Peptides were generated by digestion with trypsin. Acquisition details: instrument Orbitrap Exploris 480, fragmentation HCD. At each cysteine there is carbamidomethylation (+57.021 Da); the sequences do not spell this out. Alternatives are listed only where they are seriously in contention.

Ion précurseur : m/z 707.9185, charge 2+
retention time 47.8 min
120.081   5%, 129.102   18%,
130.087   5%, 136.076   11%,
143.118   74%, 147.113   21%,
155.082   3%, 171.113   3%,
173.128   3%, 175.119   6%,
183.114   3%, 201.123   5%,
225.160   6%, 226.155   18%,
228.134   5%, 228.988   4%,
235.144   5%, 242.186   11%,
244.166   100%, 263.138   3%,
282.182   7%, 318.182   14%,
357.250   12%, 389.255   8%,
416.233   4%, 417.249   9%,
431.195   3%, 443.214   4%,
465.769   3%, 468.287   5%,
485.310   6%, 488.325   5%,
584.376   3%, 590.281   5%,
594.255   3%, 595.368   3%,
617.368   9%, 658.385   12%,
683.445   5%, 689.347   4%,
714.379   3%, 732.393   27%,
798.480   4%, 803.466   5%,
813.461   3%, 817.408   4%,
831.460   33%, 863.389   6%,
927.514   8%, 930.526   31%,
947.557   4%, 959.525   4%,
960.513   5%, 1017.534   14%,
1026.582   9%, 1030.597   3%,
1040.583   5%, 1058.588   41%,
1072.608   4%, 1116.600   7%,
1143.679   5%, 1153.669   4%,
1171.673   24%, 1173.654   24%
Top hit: VK[Methyl]FVEDVVQLPK, 90%
Mass error: -0.5 ppm
Fragment annotation:
120.081,immonium F
129.102,y1-H2O
130.087,y1-NH3
147.113,y1
225.160,b2-NH3
226.155,y2-H2O
228.134,int(VQ)
242.186,b2
244.166,y2
357.250,y3
389.255,b3
416.233,b7(2+)
443.214,int(VEDV)
465.769,b8(2+)
485.310,y4
488.325,b4
584.376,y5
617.368,b5
658.385,y11(2+)
683.445,y6
714.379,b6-H2O
732.393,b6
803.466,a7
831.460,b7
927.514,y8
930.526,b8
1026.582,y9
1030.597,a9
1040.583,b9-H2O
1058.588,b9
1143.679,a10
1153.669,b10-H2O
1171.673,b10
1173.654,y10